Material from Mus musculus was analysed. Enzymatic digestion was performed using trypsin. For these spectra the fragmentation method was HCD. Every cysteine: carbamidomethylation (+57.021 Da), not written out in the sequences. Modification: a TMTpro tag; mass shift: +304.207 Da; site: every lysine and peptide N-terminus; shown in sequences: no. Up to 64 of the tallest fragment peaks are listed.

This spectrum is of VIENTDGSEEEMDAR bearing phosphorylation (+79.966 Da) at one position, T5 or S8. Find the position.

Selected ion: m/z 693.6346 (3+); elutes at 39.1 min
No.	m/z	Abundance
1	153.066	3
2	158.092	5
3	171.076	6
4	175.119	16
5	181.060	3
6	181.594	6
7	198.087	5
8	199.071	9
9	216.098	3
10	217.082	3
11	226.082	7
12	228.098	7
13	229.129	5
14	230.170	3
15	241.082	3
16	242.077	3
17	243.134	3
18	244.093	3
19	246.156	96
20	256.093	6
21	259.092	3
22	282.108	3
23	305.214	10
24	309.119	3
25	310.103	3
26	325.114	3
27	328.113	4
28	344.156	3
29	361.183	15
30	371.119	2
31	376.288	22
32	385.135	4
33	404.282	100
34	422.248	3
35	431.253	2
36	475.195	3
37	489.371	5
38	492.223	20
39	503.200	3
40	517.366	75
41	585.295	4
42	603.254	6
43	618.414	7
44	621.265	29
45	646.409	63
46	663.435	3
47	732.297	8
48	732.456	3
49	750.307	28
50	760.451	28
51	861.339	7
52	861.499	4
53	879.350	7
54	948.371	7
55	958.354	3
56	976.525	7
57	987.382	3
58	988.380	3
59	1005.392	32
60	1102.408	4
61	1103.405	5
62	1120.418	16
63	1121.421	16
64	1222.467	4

Supporting ion data: b5 at 861.499 and b6 at 976.525. Fit: S8, not T5. The peptide is VIENTDGS[+79.9663]EEEMDAR, with the modification on S8.

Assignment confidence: 0.99
Peak assignments: 404.282 b1, 246.156 y2, 517.366 b2, 646.409 b3, 1005.392 y9-H3PO4, 621.265 y5, 760.451 b4, 750.307 y6, 376.288 a1, 492.223 y4, 1121.421 y10-H3PO4 M+1, 1120.418 y10-H3PO4, 175.119 y1, 361.183 y3, 305.214 cleaved tag, 199.071 TD-H2O internal, 732.297 y6-H2O, 618.414 a3, 976.525 b6, 879.350 y7, 226.082 EN-H2O internal, 861.339 y7-H2O, 948.371 y8-H3PO4, 603.254 y5-H2O, 229.129 y2-NH3, 489.371 a2, 198.087 NT-H2O internal, 158.092 y1-NH3, 861.499 b5, 732.456 a4, 259.092 EE internal, 241.082 EE-H2O internal, 503.200 y9-H3PO4 2+, 216.098 NT internal, 344.156 y3-NH3, 244.093 EN internal, 475.195 y4-NH3, 243.134 IE internal, 217.082 TD internal